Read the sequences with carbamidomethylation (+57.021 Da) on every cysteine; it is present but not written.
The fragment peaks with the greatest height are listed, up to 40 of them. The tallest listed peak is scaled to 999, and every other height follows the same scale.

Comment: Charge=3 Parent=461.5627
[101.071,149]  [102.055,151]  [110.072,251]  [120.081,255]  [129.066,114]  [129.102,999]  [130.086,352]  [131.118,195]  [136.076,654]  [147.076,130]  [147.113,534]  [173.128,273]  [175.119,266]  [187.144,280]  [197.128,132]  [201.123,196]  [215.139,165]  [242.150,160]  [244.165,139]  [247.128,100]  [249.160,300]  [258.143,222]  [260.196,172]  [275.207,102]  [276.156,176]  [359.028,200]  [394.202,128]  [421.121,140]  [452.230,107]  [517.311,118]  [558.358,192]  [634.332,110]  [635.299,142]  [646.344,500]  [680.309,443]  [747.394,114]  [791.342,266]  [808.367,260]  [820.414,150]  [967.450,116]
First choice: LSSQM[Oxidation]ADDMLKK
Estimated confidence: 0.85
Other contenders: -
PTMs: oxidation on M5 | Chemical formula: C56H99N15O21S2 | Intensity explained: 32% | Cleavages seen: 6 of 11 | Taxon: Mus musculus | Precursor neutral mass: 1381.666 Da | Order not shown by the fragments: S3-Q4, A6-L10
What each peak is:
m/z 101.071: imm. Q
m/z 129.102: y1-H2O
m/z 130.086: y1-NH3
m/z 147.113: y1
m/z 173.128: a2
m/z 201.123: b2
m/z 275.207: y2
m/z 635.299: y11++
m/z 820.414: y7
m/z 967.450: y8

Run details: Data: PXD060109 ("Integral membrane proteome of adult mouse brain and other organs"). Source species: Mus musculus. Recorded for this sample: genotype: wild type; material: spleen; extract: integral membrane fraction (carbonate-extracted); time: adult. The protein sample was treated with trypsin for digestion.